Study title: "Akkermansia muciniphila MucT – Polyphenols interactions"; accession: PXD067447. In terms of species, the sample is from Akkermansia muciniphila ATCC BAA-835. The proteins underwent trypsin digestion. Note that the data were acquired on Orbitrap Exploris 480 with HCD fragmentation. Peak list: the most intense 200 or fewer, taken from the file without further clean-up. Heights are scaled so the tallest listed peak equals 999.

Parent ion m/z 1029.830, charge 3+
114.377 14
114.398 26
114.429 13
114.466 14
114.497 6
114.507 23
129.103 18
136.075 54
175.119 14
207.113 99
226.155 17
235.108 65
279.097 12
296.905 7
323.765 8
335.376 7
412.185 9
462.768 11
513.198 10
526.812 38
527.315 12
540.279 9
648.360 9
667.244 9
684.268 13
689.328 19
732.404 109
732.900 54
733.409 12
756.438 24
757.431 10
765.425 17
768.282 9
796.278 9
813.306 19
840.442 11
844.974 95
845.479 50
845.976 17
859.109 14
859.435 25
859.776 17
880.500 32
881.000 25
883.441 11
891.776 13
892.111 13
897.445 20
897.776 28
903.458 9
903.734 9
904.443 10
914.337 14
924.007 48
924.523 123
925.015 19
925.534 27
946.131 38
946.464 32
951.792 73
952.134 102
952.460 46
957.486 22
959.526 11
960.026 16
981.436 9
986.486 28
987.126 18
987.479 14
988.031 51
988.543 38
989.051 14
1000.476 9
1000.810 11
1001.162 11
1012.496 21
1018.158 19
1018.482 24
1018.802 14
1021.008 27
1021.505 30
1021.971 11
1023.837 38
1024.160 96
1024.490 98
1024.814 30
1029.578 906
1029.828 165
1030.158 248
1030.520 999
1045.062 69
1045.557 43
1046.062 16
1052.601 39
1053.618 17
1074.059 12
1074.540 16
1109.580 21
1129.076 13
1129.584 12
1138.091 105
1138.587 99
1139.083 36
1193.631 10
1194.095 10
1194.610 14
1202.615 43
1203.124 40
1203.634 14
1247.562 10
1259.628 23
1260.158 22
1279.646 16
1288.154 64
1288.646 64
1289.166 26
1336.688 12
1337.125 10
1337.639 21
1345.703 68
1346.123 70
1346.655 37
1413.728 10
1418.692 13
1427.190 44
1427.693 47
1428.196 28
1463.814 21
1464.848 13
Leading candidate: SFYDGNEGENGASAPKPAGADKPAPGLRGEK
Assignment confidence: confident
Chemical formula: C132H203N39O47 | Calculated monoisotopic mass: 3086.4694 Da | Bond coverage: 18 of 30 | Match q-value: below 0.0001 | Organism: Akkermansia muciniphila | Observed mass: 3086.468 Da
Identified fragments: 1030.158 is precursor+++ isotope; 1029.828 is precursor+++; 924.523 is y(9)+; 732.404 is y(15)++; 1138.091 is y(24)++; 952.134 is y(29)+++ isotope; 1138.587 is y(24)++ isotope; 207.113 is a(2)+; 1024.490 is precursor-NH3+++ isotope; 1024.160 is precursor-NH3+++; 844.974 is y(17)++; 951.792 is y(29)+++; 1045.062 is y(22)++; 235.108 is b(2)+; 1288.154 is y(27)++; 1288.646 is y(27)++ isotope; 136.075 is imm. Y; 732.900 is y(15)++ isotope; 988.031 is y(21)++; 845.479 is y(17)++ isotope; 924.007 is y(19)++; 1427.693 is y(29)++ isotope; 952.460 is y(29)+++ 2nd isotope; 1427.190 is y(29)++; 1045.557 is y(22)++ isotope; 1202.615 is y(25)++; 1203.124 is y(25)++ isotope; 526.812 is y(10)++; 1023.837 is precursor-H2O+++; 1139.083 is y(24)++ 2nd isotope; 880.500 is y(18)++; 897.776 is y(28)+++ isotope; 1428.196 is y(29)++ 2nd isotope; 925.534 is y(9)+ isotope; 881.000 is y(18)++ isotope; 756.438 is y(7)+; 1259.628 is y(26)++; 1463.814 is y(15)+; 1109.580 is y(23)++; 897.445 is y(28)+++; 813.306 is b(7)+; 129.103 is y(1)-H2O+; 845.976 is y(17)++ 2nd isotope; 226.155 is internal PK; 960.026 is y(20)++ isotope; 1046.062 is y(22)++ 2nd isotope; 1279.646 is y(27)-NH3++; 1203.634 is y(25)++ 2nd isotope; 1418.692 is y(29)-NH3++; 684.268 is b(6)+; 1129.076 is y(24)-H2O++; 527.315 is y(10)++ isotope; 279.097 is internal YD; 1129.584 is y(24)-H2O++ isotope; 959.526 is y(20)++; 462.768 is y(9)++; 1194.095 is y(25)-NH3++; 513.198 is b(4)+; 1337.125 is y(28)-NH3++; 412.185 is internal PAGAD; 796.278 is b(7)-NH3+; 648.360 is y(13)++; 667.244 is b(6)-NH3+; 540.279 is internal PAGADK